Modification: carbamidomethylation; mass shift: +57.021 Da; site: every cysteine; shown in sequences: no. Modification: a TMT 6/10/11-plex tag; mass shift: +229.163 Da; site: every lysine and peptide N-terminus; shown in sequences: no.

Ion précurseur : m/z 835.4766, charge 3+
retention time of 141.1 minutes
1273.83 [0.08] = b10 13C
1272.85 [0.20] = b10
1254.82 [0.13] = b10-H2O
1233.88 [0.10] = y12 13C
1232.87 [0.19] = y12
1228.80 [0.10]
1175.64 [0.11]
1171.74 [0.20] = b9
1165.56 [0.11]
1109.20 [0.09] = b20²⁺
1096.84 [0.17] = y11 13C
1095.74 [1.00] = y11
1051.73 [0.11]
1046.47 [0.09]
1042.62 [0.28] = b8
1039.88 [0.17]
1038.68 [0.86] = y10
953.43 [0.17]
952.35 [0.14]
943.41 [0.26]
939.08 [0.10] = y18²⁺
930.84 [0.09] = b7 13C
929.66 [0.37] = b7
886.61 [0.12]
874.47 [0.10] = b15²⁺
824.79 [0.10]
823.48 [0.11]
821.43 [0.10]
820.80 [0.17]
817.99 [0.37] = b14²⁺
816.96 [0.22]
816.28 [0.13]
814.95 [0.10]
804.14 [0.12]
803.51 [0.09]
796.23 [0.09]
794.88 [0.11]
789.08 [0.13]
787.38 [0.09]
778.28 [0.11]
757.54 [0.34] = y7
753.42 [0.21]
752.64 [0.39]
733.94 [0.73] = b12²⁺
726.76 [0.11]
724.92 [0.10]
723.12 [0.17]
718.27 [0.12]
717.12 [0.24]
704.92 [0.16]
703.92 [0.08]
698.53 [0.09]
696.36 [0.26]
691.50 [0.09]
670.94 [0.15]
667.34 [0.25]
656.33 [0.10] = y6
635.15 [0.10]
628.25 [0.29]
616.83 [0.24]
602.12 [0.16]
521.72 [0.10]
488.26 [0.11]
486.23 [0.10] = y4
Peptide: GLLDMGLIETHGPAITAVTPLR (prob. 99%)
Theoretical neutral mass: 2503.4035 Da
Mass error: +1.8 ppm
Explained intensity: 46%
Backbone bonds with an ion: 12 of 21
Source protein: Origin recognition complex subunit 1 (PAPYR_365, A0ABQ8UZX2)
Organism: Paratrimastix pyriformis
Observed mass: 2503.408 Da

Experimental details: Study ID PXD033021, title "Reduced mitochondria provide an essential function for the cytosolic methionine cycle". This sample is of Paratrimastix pyriformis origin. The sample: material: cells; tmt channels: differential centrifugation subcellular fractions (LOPIT). Peptides were produced with trypsin as the protease. Note that the data were acquired on Orbitrap Fusion with CID fragmentation. The fragment scans are low resolution (about ±0.5 m/z).